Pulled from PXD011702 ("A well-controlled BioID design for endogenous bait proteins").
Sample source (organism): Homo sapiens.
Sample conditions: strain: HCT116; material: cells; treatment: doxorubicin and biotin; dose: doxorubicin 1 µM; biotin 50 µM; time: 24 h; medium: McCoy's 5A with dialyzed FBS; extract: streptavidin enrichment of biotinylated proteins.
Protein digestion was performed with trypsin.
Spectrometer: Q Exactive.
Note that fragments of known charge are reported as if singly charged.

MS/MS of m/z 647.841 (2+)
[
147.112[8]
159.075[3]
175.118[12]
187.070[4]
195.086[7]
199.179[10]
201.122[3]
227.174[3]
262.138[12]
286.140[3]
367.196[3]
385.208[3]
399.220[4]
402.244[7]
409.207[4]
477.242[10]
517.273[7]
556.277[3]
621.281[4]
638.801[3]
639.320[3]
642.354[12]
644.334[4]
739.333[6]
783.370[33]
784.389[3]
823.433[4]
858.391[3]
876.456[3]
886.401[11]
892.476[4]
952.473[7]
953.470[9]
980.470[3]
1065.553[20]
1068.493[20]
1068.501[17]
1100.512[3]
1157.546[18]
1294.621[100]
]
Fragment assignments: 175.118 -> y1, 199.179 -> a2, 227.174 -> b2, 286.140 -> internal-LDG, 399.220 -> b4, 402.244 -> y3, 477.242 -> y8++, 517.273 -> y4, 639.320 -> parent-NH3++, 783.370 -> y6, 953.470 -> y8, 1068.501 -> y9
Match: LLDGLHEDLNR
P(correct): 0.99
Lower-ranked matches: nothing close
Modified residues: none
Chemical formula: C55H91N17O19
Theoretical neutral mass: 1293.6677 Da
Termini: one end was not made by the enzyme
Residues whose order the peaks leave open: H6-E7, L9-N10